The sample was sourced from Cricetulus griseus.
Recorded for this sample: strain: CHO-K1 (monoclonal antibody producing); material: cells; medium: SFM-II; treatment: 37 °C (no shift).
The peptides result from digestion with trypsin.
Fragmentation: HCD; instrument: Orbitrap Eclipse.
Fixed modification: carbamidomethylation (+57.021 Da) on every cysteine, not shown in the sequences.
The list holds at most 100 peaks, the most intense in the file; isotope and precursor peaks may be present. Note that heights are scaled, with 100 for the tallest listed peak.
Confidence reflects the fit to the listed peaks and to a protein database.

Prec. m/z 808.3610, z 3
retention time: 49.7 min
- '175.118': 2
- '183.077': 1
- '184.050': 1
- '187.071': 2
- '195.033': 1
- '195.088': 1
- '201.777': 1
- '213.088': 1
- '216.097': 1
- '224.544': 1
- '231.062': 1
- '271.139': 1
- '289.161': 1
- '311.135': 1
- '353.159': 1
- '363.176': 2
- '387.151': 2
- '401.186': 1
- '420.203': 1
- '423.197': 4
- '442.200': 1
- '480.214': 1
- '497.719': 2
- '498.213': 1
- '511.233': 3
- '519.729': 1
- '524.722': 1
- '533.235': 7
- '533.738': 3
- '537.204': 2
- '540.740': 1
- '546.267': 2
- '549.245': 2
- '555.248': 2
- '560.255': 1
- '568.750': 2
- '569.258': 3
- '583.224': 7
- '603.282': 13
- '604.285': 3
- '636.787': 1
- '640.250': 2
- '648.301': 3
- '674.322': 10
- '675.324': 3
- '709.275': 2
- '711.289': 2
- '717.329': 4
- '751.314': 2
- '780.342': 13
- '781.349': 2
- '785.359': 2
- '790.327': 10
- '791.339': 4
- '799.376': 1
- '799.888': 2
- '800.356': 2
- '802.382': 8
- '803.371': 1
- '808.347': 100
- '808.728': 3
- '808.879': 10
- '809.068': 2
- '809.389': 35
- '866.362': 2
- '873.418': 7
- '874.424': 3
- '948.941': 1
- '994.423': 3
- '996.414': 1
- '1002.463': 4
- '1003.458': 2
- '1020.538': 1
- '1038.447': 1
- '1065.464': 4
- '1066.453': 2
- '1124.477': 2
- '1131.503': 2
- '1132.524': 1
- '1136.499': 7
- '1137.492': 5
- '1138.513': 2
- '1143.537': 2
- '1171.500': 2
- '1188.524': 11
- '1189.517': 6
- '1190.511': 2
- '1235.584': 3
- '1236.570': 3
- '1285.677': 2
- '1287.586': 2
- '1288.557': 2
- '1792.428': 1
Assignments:
* 175.118 = y1 +R
* 289.161 = y2 +N
* 546.267 = y4 +QE
* 603.282 = y5 +G
* 674.322 = y6 +A
* 802.382 = y7 +Q
* 873.418 = y8 +A
* 1002.463 = y9 +E
* 1131.503 = y10 +E
* 1188.524 = y11 +G
* 1287.586 = y12 +V
* 511.233 = b4
* 866.362 = b7 +PEE
* 994.423 = b8 +Q
* 497.719 = b8(2+)
* 1065.464 = b9 +A
* 533.235 = b9(2+)
* 1136.499 = b10 +A
* 568.750 = b10(2+)
* 1235.584 = b11 +V
* 401.186 = y3-NH3
* 785.359 = y7-NH3
* 1171.500 = y11-NH3
* 524.722 = b9-NH3(2+)
* 187.071 = int. GE
* 271.139 = int. QAA
* 387.151 = int. EEQ
* 533.738 = b9(2+) iso1
* 604.285 = y5 iso1
* 675.324 = y6 iso1
* 874.424 = y8 iso1
* 1003.458 = y9 iso1
* 1189.517 = y11 iso1
* 1190.511 = y11 iso2
Ranking:
#1 MLHEPEEQAAVGEEAQAGQENR 90%
PTMs: none; Chemical formula: C98H155N31O39S; Calculated monoisotopic mass: 2422.0819 Da; Precursor error: -8.6 ppm; Protein: Endoplasmic reticulum lectin (Os9, A0A9J7H8W3); Residues the ladder does not order: M1-E4, P5-E7, Q19-E20